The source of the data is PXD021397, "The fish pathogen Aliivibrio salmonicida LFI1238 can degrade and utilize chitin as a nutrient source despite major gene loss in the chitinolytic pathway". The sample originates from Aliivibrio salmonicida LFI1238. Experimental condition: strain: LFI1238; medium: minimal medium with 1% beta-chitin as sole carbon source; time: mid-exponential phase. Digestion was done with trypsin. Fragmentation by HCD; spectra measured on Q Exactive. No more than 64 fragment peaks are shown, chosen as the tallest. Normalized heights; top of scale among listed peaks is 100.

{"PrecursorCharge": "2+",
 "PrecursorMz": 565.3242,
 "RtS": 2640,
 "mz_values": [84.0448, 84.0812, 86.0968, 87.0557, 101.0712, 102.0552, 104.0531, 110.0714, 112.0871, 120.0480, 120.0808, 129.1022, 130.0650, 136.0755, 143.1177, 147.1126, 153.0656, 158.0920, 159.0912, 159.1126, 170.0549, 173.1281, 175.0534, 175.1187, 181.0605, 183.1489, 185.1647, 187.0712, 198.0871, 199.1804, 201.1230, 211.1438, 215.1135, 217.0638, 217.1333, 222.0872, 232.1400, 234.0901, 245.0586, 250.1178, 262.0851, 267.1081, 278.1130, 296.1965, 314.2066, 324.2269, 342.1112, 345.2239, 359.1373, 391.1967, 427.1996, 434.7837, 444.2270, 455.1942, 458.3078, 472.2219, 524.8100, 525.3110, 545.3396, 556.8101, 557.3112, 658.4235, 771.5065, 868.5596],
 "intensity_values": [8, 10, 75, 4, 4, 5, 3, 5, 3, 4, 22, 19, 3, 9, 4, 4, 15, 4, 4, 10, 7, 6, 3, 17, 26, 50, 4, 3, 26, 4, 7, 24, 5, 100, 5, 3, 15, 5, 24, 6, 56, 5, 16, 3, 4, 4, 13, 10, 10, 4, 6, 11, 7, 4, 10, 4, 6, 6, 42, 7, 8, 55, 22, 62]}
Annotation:
  175.1187 y1
  232.1400 y2
  345.2239 y3
  458.3078 y4
  545.3396 y5
  658.4235 y6
  771.5065 y7
  868.5596 y8
  434.7837 y8++
  262.0851 b2
  359.1373 b3
  472.2219 b4
  158.0920 y1-NH3
  215.1135 y2-NH3
  198.0871 b2-CH4SO
  245.0586 b2-NH3
  342.1112 b3-NH3
  455.1942 b4-NH3
  120.0480 a1
  234.0901 a2
  444.2270 a4
  556.8101 parent-NH3++
  173.1281 internal LS-CO
  183.1489 internal PI-CO
  201.1230 internal LS
  211.1438 internal PI
  296.1965 internal ILS-H2O
  314.2066 internal ILS
  324.2269 internal PIL
  86.0968 immonium L/I
  87.0557 immonium N
  104.0531 immonium M
  112.0871 immonium R-NH3
  557.3112 parent-NH3++ isotope
Matches: {"M(+15.99)NPILSLIGR": "99%"}
Error: +1.2 ppm | Explained intensity: 65% | Backbone bonds with an ion: 8 of 9 | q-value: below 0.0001 | Source protein: Polysaccharide biosynthesis protein (VSAL_I0172, B6EPC9) | Residues whose order the peaks leave open: M1-N2